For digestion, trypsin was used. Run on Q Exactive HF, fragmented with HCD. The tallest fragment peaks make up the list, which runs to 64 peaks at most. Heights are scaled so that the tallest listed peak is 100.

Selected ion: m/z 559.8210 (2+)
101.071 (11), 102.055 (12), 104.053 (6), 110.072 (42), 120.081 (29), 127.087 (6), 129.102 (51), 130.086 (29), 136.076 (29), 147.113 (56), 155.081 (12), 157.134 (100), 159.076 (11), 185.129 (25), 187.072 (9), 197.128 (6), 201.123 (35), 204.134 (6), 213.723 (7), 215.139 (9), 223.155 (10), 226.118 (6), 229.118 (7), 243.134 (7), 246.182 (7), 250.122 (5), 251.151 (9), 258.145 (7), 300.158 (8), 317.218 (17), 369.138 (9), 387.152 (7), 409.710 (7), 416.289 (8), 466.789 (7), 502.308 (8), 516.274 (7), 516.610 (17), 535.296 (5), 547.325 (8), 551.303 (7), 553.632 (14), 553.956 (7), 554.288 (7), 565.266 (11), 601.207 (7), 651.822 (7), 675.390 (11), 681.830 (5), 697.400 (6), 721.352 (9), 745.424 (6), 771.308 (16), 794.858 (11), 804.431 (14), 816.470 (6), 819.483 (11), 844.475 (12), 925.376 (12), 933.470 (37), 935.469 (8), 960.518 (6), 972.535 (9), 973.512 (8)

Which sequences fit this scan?
- DALLRQFQK (99%)

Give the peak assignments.
Q immonium 101.071; F immonium 120.081; y1-H2O+ 129.102; y1-NH3+ 130.086; y1+ 147.113; a2+ 159.076; b2+ 187.072; y2-NH3+ 258.145; b3+ 300.158; y7++ 466.789; y8++ 502.308; p-NH3++ 551.303; b6+ 697.400; a7+ 816.470; y6+ 819.483; b7+ 844.475; b8+ 972.535

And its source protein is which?
Kinesin-like protein KIF3A (Kif3a, P28741), residues 357 to 365.

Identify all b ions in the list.
b2, b3, b6, b7 and b8.

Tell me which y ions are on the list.
y1, y6, y7 and y8.

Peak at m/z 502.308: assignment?
The peak at m/z 502.308 is the ion y8++, which here means the last 8 residues (ALLRQFQK), charge 2+.